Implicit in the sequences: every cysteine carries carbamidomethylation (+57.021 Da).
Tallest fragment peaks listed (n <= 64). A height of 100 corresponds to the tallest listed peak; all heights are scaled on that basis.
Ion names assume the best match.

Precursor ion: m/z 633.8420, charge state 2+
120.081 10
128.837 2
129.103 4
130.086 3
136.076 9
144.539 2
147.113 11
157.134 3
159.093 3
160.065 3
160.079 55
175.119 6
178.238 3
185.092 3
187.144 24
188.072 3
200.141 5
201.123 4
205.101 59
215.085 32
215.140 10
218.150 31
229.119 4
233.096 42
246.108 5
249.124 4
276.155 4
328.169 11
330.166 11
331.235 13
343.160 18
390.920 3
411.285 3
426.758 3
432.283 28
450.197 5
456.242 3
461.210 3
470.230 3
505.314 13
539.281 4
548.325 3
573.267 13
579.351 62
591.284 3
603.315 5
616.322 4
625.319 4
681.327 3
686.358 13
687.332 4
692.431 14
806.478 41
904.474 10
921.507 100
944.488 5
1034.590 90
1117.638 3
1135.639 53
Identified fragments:
y1: 147.113
y2: 218.150
y3: 331.235
y4: 432.283
y5: 579.351
y6: 692.431
y7: 806.478
y8: 921.507
y9: 1034.590
y10: 1135.639
b2: 233.096
b4: 461.210
y1-H2O: 129.103
y1-NH3: 130.086
y2-H2O: 200.141
y2-NH3: 201.123
y8-NH3: 904.474
y10-H2O: 1117.638
b2-H2O: 215.085
b3-H2O: 328.169
a2: 205.101
int TL-CO: 187.144
int TL: 215.140
int LN(+0.98): 229.119
int FT: 249.124
int TLN(+0.98): 330.166
int LN(+0.98)N: 343.160
Imm-F: 120.081
Ranked matches:
- MTLN(+0.98)NIFTIAK (almost certain, 99%)
PTMs: deamidation on N4; Formula: C57H95N13O17S; Monoisotopic mass: 1265.6690 Da; Error: +0.4 ppm; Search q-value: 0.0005; Observed mass: 1265.669 Da; Stretches of unproven order: none

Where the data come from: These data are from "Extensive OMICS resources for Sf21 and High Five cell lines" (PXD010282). Organisms in this study: Spodoptera frugiperda and Trichoplusia ni. Sample conditions: strain: High Five; material: cells; extract: tryptic peptides, high pH reversed-phase prefractionated; method: MaxQuant Andromeda peak list, HCD FTMS. The peptides result from digestion with trypsin. Note that fragments of known charge are reported as if singly charged.